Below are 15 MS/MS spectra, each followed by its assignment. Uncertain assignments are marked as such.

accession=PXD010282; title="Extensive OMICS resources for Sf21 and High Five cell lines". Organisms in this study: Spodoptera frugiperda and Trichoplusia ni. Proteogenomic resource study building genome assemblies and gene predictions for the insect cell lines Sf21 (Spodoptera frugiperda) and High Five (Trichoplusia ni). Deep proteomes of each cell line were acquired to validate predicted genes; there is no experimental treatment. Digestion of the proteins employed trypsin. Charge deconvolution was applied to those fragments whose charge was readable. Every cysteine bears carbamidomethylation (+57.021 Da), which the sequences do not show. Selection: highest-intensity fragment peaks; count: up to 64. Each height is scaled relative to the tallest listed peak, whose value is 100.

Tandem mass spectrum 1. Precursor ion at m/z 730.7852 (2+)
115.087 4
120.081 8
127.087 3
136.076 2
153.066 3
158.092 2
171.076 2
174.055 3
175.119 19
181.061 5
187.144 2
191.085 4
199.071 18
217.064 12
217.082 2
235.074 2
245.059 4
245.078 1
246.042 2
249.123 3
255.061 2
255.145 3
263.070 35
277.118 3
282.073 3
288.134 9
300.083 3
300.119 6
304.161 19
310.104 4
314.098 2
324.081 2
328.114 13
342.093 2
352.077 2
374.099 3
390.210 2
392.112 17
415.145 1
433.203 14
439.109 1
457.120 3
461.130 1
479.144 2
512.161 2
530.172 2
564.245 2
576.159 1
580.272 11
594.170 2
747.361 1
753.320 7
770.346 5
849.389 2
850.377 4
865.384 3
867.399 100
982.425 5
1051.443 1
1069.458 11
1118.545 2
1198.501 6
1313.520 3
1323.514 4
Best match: M[Oxidation]DESDPW[Trp->Kynurenin]FEER (fairly high, 90%)
Share of listed intensity explained: 80%
Peak annotations:
175.12: y1 +R
304.16: y2 +E
433.20: y3 +E
580.27: y4 +F
770.35: y5 +W[Trp->Kynurenin]
867.40: y6 +P
982.43: y7 +D
1069.46: y8 +S
1198.50: y9 +E
1313.52: y10 +D
263.07: b2 +M[Oxidation]D
392.11: b3 +E
479.14: b4 +S
594.17: b5 +D
158.09: y1-NH3
753.32: y5-NH3
849.39: y6-H2O
850.38: y6-NH3
1051.44: y8-H2O
199.07: b2-CH4SO
245.06: b2-H2O
328.11: b3-CH4SO
374.10: b3-H2O
415.15: b4-CH4SO
461.13: b4-H2O
530.17: b5-CH4SO
576.16: b5-H2O
235.07: a2
217.08: internal-ES
245.08: internal-DE
249.12: internal-FE-CO
277.12: internal-FE
288.13: internal-PW[Trp->Kynurenin]
300.12: internal-SDP
564.25: internal-PW[Trp->Kynurenin]FE
120.08: immonium F

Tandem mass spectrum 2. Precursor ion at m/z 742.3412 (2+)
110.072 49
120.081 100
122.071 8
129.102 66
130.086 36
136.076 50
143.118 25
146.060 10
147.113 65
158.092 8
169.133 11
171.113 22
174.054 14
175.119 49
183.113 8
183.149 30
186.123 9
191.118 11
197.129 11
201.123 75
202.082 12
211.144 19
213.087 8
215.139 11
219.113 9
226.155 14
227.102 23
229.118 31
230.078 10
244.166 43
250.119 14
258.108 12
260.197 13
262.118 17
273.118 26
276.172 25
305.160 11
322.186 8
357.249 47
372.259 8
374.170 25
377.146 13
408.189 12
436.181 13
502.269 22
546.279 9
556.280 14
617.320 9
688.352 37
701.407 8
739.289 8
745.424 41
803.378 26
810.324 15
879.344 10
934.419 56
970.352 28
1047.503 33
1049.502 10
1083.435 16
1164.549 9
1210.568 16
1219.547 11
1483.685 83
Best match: ASNYLMDAAHSFR as its M+1 isotope (fairly high, 90%)
Share of listed intensity explained: 34%
Peak annotations:
175.12: y1 +R
322.19: y2 +F
546.28: y4 +HS
617.32: y5 +A
688.35: y6 +A
803.38: y7 +D
934.42: y8 +M
1047.50: y9 +L
1210.57: y10 +Y
273.12: b3 +ASN
436.18: b4 +Y
158.09: y1-NH3
305.16: y2-NH3
408.19: a4
258.11: internal-DAA
110.07: immonium H
120.08: immonium F
136.08: immonium Y

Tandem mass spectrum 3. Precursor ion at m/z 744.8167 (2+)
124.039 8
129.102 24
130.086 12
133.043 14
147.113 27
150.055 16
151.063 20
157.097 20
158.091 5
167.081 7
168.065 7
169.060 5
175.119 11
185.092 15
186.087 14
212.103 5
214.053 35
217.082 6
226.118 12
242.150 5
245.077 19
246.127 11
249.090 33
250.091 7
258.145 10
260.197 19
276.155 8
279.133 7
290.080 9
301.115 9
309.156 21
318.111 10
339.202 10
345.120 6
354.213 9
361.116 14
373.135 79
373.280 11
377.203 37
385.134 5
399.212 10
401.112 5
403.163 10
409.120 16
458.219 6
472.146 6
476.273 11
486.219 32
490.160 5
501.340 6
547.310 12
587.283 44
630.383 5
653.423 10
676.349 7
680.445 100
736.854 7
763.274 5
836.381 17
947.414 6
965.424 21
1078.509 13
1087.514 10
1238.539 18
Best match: TM[Oxidation]CLECEAVTEK as its M+2 isotope (high, 99%)
Share of listed intensity explained: 34%
Peak annotations:
147.11: y1 +K
276.16: y2 +E
377.20: y3 +T
476.27: y4 +V
547.31: y5 +A
676.35: y6 +E
836.38: y7 +C
965.42: y8 +E
1078.51: y9 +L
1238.54: y10 +C
249.09: b2 +TM[Oxidation]
409.12: b3 +C
129.10: y1-H2O
130.09: y1-NH3
258.15: y2-H2O
947.41: y8-H2O
185.09: b2-CH4SO
345.12: b3-CH4SO
361.12: internal-CEA
403.16: internal-CLE
490.16: internal-ECEA
133.04: immonium C(cam)

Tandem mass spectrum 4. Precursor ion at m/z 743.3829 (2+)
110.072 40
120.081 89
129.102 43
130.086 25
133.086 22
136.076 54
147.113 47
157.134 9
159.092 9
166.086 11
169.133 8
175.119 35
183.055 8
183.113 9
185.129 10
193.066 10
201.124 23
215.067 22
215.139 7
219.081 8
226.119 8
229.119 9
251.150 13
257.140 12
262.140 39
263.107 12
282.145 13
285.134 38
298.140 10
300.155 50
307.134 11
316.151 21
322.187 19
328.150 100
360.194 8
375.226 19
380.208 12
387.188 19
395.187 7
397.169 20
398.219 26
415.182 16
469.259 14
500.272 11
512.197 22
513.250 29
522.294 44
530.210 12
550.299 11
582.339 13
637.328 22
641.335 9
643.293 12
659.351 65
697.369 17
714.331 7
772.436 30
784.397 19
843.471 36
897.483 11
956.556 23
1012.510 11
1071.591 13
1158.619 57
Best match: [Formyl]-DALSDLAIHFLDK (fairly high, 90%)
Share of listed intensity explained: 73%
Peak annotations:
147.11: y1 +K
262.14: y2 +D
375.23: y3 +L
522.29: y4 +F
659.35: y5 +H
772.44: y6 +I
843.47: y7 +A
956.56: y8 +L
1071.59: y9 +D
1158.62: y10 +S
215.07: b2 +[Formyl]-DA
328.15: b3 +L
415.18: b4 +S
530.21: b5 +D
643.29: b6 +L
714.33: b7 +A
129.10: y1-H2O
130.09: y1-NH3
641.34: y5-H2O
397.17: b4-H2O
512.20: b5-H2O
300.16: a3
387.19: a4
157.13: internal-AL-CO
183.11: internal-LS-H2O
185.13: internal-AL
201.12: internal-LS
229.12: internal-DL
251.15: internal-IH
257.14: internal-HF-CO
285.13: internal-HF
298.14: internal-LSD-H2O
316.15: internal-LSD
322.19: internal-AIH
398.22: internal-IHF
469.26: internal-AIHF
110.07: immonium H
120.08: immonium F

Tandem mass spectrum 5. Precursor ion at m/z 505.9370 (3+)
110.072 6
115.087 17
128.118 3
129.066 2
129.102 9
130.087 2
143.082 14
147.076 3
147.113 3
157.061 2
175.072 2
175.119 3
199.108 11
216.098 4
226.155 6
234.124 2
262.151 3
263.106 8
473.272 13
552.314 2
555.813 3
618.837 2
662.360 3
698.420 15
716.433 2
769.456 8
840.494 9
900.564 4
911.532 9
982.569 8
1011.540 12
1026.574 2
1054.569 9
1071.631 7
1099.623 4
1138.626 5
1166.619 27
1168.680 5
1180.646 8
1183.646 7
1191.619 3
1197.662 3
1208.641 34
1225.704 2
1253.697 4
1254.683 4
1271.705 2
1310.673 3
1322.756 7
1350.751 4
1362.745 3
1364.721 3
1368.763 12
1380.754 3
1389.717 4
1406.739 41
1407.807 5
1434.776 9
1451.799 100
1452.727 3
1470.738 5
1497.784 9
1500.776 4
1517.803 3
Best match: AASSSGAAAAAPKPASAK as its M+2 isotope (high, 99%)
Share of listed intensity explained: 23%
Peak annotations:
147.11: y1 +K
473.27: y5
698.42: y7 +PK
769.46: y8 +A
840.49: y9 +A
911.53: y10 +A
982.57: y11 +A
555.81: y13++ +GA
1197.66: y14 +S
143.08: b2 +AA
129.10: y1-H2O
130.09: y1-NH3
1191.62: b15-H2O
115.09: a2
216.10: internal-SGA
552.31: internal-PKPASA

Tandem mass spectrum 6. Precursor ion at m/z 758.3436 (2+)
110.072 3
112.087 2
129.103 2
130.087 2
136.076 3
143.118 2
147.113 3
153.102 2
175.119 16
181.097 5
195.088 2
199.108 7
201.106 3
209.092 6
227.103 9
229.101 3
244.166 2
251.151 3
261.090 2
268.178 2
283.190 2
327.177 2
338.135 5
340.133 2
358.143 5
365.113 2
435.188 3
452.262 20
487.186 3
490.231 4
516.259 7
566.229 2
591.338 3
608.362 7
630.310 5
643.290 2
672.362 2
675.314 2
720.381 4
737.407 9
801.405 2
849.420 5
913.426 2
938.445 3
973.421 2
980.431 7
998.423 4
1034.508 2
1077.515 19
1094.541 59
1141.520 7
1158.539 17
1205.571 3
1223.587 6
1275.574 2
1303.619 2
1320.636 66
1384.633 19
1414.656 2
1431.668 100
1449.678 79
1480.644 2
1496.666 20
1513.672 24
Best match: EPEPMEERPPM[Oxidation]R as its M+2 isotope (fairly high, 90%)
Share of listed intensity explained: 49%
Peak annotations:
175.12: y1 +R
516.26: y4 +PPM[Oxidation]
672.36: y5 +R
801.41: y6 +E
1158.54: y9 +PME
1384.63: y11 +PE
227.10: b2 +EP
998.42: b8
452.26: y4-CH4SO
608.36: y5-CH4SO
737.41: y6-CH4SO
913.43: y7-NH3
1094.54: y9-CH4SO
1141.52: y9-NH3
1223.59: y10-CH4SO
1320.64: y11-CH4SO
209.09: b2-H2O
338.14: b3-H2O
435.19: b4-H2O
566.23: b5-H2O
1275.57: b11-CH4SO
199.11: a2
1513.67: precursor
112.09: immonium R-NH3

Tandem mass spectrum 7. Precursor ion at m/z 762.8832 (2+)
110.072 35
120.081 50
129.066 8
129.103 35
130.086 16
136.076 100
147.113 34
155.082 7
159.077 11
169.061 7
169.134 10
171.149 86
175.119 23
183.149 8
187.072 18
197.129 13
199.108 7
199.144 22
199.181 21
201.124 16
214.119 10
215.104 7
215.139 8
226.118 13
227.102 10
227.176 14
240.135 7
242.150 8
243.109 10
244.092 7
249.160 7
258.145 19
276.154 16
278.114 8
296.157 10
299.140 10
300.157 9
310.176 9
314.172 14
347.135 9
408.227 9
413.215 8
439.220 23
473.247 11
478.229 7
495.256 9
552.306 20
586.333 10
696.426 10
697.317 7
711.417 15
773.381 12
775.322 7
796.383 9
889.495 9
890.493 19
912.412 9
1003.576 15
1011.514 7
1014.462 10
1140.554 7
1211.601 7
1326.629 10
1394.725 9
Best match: VVDAEW[Dioxidation]QILYEK (fairly high, 85%)
Share of listed intensity explained: 43%
Peak annotations:
147.11: y1 +K
276.15: y2 +E
439.22: y3 +Y
552.31: y4 +L
1011.51: y7 +W[Dioxidation]QI
1140.55: y8 +E
1211.60: y9 +A
1326.63: y10 +D
199.14: b2 +VV
314.17: b3 +D
129.10: y1-H2O
130.09: y1-NH3
258.15: y2-H2O
296.16: b3-H2O
171.15: a2
136.08: immonium Y

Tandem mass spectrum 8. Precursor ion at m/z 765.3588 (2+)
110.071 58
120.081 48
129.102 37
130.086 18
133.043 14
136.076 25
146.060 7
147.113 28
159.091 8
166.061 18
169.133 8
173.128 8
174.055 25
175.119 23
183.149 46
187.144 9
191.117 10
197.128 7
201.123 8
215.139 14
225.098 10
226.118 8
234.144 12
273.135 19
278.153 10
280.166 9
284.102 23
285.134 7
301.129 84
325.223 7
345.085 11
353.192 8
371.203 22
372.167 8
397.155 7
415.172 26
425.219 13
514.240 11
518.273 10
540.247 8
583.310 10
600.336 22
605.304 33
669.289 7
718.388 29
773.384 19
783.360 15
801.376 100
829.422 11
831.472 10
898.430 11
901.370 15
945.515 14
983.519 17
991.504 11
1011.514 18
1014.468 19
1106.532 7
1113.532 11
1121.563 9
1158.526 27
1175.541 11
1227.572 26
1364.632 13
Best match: YHNVITMEDFMK as its M+2 isotope (high, 99%)
Share of listed intensity explained: 40%
Peak annotations:
147.11: y1 +K
278.15: y2 +M
425.22: y3 +F
540.25: y4 +D
669.29: y5 +E
901.37: y7 +TM
1014.47: y8 +I
1113.53: y9 +V
1227.57: y10 +N
1364.63: y11 +H
301.13: b2 +YH
415.17: b3 +N
514.24: b4 +V
129.10: y1-H2O
130.09: y1-NH3
273.14: a2
110.07: immonium H
120.08: immonium F
136.08: immonium Y

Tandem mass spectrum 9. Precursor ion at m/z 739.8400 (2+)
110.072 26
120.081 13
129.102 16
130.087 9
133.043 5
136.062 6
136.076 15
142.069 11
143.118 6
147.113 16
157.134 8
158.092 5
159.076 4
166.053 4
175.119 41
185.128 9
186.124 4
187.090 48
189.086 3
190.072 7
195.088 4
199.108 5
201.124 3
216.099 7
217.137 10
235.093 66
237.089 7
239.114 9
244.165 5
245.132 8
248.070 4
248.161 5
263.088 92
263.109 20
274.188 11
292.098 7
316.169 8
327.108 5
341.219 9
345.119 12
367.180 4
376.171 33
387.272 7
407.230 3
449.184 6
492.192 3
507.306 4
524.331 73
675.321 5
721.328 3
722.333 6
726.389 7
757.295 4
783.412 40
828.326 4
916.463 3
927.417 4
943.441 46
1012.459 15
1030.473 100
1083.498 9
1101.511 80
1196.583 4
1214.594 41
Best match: MMLASCGSDHLVR as its M+2 isotope (fairly high, 90%)
Share of listed intensity explained: 71%
Peak annotations:
175.12: y1 +R
274.19: y2 +V
387.27: y3 +L
524.33: y4 +H
726.39: y6 +SD
783.41: y7 +G
943.44: y8 +C
1030.47: y9 +S
1101.51: y10 +A
1214.59: y11 +L
263.09: b2 +MM
376.17: b3 +L
158.09: y1-NH3
507.31: y4-NH3
1012.46: y9-H2O
1083.50: y10-H2O
1196.58: y11-H2O
235.09: a2
157.13: internal-LA-CO
159.08: internal-AS
185.13: internal-LA
217.14: internal-ML-CO
245.13: internal-ML
248.07: internal-SC
316.17: internal-MLA
110.07: immonium H
133.04: immonium C(cam)

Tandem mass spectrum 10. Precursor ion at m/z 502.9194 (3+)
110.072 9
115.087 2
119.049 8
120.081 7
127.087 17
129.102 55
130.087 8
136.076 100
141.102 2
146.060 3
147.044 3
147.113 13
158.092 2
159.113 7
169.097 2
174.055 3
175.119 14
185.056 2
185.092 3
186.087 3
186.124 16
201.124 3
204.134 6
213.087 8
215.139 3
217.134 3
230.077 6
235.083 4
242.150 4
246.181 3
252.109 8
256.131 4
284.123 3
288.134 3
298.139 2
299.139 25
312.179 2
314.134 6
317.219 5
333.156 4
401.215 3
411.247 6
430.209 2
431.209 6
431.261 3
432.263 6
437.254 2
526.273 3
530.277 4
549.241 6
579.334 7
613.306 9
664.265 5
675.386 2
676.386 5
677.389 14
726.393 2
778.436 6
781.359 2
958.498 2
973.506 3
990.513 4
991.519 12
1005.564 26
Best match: NHPW[Trp->Kynurenin]LELSDVHR (very low, 35%)
Peak annotations:
175.12: y1 +R
312.18: y2 +H
411.25: y3 +V
526.27: y4 +D
613.31: y5 +S
726.39: y6 +L
252.11: b2 +NH
781.36: b6
158.09: y1-NH3
235.08: b2-NH3
110.07: immonium H

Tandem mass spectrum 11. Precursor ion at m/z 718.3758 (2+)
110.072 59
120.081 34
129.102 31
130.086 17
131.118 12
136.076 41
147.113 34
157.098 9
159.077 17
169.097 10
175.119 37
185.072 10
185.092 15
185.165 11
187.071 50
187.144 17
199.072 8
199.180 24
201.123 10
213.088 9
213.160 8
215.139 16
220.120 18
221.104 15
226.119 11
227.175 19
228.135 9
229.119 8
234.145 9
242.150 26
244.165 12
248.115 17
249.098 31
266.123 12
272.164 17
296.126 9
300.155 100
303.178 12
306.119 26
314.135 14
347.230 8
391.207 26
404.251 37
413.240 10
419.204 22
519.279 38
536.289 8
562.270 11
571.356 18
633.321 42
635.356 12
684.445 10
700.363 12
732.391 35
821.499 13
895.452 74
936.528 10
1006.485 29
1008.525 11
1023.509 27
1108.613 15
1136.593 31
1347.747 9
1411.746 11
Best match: DAILQYVNN[Deamidated]GSIK (high, 98%)
Share of listed intensity explained: 53%
Peak annotations:
147.11: y1 +K
347.23: y3 +SI
404.25: y4 +G
519.28: y5 +N[Deamidated]
633.32: y6 +N
732.39: y7 +V
895.45: y8 +Y
1023.51: y9 +Q
1136.59: y10 +L
187.07: b2 +DA
300.16: b3 +I
413.24: b4 +L
129.10: y1-H2O
130.09: y1-NH3
1006.49: y9-NH3
159.08: a2
272.16: a3
199.18: internal-IL-CO
201.12: internal-SI
227.18: internal-IL
242.15: internal-LQ
136.08: immonium Y

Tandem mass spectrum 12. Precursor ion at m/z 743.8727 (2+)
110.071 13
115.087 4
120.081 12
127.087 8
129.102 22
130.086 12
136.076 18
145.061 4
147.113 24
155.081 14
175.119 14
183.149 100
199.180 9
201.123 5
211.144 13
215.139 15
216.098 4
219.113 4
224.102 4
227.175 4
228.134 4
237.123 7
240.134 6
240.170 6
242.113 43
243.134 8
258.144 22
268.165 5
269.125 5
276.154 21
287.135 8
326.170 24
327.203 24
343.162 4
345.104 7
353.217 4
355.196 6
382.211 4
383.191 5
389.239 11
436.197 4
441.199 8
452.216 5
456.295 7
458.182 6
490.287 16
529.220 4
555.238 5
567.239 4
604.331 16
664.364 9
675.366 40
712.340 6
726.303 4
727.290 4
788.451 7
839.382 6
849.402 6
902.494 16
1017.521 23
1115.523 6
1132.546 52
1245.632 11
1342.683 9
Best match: SGPIDDNIANTIEK (high, 99%)
Share of listed intensity explained: 79%
Peak annotations:
147.11: y1 +K
276.15: y2 +E
389.24: y3 +I
490.29: y4 +T
604.33: y5 +N
675.37: y6 +A
788.45: y7 +I
902.49: y8 +N
1017.52: y9 +D
1132.55: y10 +D
1245.63: y11 +I
1342.68: y12 +P
145.06: b2 +SG
242.11: b3 +P
355.20: b4 +I
129.10: y1-H2O
130.09: y1-NH3
258.14: y2-H2O
1115.52: y10-NH3
224.10: b3-H2O
452.22: b5-H2O
567.24: b6-H2O
327.20: a4
127.09: internal-GP-CO
155.08: internal-GP
183.15: internal-PI-CO
211.14: internal-PI
215.14: internal-TI
216.10: internal-NT
228.13: internal-NI
243.13: internal-IE
268.17: internal-GPI
269.13: internal-ANT-H2O
287.14: internal-ANT
326.17: internal-PID
343.16: internal-DNI
345.10: internal-DDN
383.19: internal-GPID
441.20: internal-PIDD
555.24: internal-PIDDN

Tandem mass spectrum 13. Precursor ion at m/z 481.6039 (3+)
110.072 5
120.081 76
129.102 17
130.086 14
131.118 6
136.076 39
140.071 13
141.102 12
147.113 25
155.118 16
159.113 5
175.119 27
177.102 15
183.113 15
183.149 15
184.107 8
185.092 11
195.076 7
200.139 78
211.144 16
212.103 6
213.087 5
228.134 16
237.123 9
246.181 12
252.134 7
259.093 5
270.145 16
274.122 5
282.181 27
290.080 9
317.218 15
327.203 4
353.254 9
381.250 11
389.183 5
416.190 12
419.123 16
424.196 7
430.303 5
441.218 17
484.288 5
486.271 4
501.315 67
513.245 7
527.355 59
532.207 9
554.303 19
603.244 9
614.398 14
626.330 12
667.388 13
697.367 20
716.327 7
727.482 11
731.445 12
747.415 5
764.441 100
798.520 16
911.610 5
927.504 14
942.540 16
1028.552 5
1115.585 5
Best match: NIVSTYPLIHER as its M+1 isotope (fairly high, 90%)
Share of listed intensity explained: 33%
Peak annotations:
175.12: y1 +R
441.22: y3 +HE
554.30: y4 +I
667.39: y5 +L
764.44: y6 +P
927.50: y7 +Y
1028.55: y8 +T
1115.59: y9 +S
228.13: b2 +NI
327.20: b3 +V
424.20: y3-NH3
747.42: y6-NH3
200.14: a2
110.07: immonium H
136.08: immonium Y

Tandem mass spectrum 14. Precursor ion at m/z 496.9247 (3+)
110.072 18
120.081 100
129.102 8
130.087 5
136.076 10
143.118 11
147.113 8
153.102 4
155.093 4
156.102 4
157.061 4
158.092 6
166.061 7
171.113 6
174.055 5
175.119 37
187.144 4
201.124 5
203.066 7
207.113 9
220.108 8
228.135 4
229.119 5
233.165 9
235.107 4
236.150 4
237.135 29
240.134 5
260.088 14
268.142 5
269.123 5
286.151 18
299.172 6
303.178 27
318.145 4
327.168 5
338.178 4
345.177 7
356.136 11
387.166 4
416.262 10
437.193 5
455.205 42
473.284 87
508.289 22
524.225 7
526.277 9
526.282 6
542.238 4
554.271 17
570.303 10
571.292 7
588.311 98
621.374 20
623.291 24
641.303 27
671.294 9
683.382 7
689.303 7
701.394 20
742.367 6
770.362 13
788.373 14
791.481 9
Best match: VHW[Dioxidation]VSFLDGLQR (fairly high, 90%)
Share of listed intensity explained: 74%
Peak annotations:
175.12: y1 +R
303.18: y2 +Q
416.26: y3 +L
473.28: y4 +G
588.31: y5 +D
701.39: y6 +L
237.14: b2 +VH
455.21: b3 +W[Dioxidation]
554.27: b4 +V
641.30: b5 +S
788.37: b6 +F
158.09: y1-NH3
286.15: y2-NH3
570.30: y5-H2O
683.38: y6-H2O
437.19: b3-H2O
623.29: b5-H2O
770.36: b6-H2O
526.28: a4
143.12: internal-GL-CO
171.11: internal-GL
201.12: internal-LD-CO
207.11: internal-SF-CO
229.12: internal-LD
235.11: internal-SF
299.17: internal-GLQ
318.15: internal-W[Dioxidation]V
356.14: internal-HW[Dioxidation]
542.24: internal-HW[Dioxidation]VS
110.07: immonium H
120.08: immonium F

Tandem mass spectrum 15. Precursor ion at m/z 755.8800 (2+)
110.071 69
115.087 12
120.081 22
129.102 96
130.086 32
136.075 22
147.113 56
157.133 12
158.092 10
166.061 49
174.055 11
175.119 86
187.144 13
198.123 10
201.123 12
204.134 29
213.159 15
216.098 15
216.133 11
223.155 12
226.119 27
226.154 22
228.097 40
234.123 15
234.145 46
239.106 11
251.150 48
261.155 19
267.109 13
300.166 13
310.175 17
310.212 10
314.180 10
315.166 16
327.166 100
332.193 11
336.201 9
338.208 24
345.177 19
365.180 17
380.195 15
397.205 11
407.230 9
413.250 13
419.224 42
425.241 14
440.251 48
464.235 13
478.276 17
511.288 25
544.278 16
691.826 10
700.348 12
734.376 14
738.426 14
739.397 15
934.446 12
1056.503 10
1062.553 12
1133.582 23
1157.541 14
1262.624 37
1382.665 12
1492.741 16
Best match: KPQTFNW[Dioxidation]LTESK (fairly high, 85%)
Share of listed intensity explained: 26%
Peak annotations:
147.11: y1 +K
234.15: y2 +S
464.24: y4 +TE
1056.50: y8
1157.54: y9 +T
1382.67: y11 +PQ
691.83: y11++
226.15: b2 +KP
934.45: b7
129.10: y1-H2O
130.09: y1-NH3
216.13: y2-H2O
345.18: y3-H2O
336.20: b3-H2O
120.08: immonium F